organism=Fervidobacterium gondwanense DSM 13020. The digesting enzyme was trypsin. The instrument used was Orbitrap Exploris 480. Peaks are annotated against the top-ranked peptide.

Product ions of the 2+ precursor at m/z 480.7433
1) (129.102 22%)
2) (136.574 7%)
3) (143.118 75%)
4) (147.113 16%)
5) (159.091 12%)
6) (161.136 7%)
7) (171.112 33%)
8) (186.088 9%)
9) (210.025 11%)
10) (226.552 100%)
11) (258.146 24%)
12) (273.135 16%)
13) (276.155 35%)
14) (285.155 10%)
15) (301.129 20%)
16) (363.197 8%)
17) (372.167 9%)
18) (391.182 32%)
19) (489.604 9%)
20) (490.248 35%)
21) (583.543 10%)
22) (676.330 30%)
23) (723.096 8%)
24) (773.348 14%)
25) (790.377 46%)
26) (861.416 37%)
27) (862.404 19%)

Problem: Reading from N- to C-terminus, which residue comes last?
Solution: Lysine, written K.

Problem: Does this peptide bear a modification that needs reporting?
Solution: No, there is none to report.

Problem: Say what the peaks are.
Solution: 129.10 is y1-H2O+, 143.12 is a2+, 147.11 is y1+, 159.09 is imm. W, 171.11 is b2+, 186.09 is internal AN, 258.15 is y2-H2O+, 273.14 is internal NW-CO, 276.16 is y2+, 285.16 is b3+, 301.13 is internal NW, 372.17 is internal ANW, 391.18 is y3+, 490.25 is y4+, 676.33 is y5+, 773.35 is y6-NH3+, 790.38 is y6+, 861.42 is y7+

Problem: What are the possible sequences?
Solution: VANWVDEK
Est. probability: 0.99

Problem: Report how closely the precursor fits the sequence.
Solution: The m/z calculates to 480.7429, so the error is +0.8 ppm.

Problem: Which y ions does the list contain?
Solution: y1, y2, y3, y4, y5, y6 and y7.

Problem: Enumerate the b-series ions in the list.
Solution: b2 and b3.

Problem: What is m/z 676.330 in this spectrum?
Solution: m/z 676.330 is identified as y5+, representing the last 5 residues (WVDEK), charge 1+.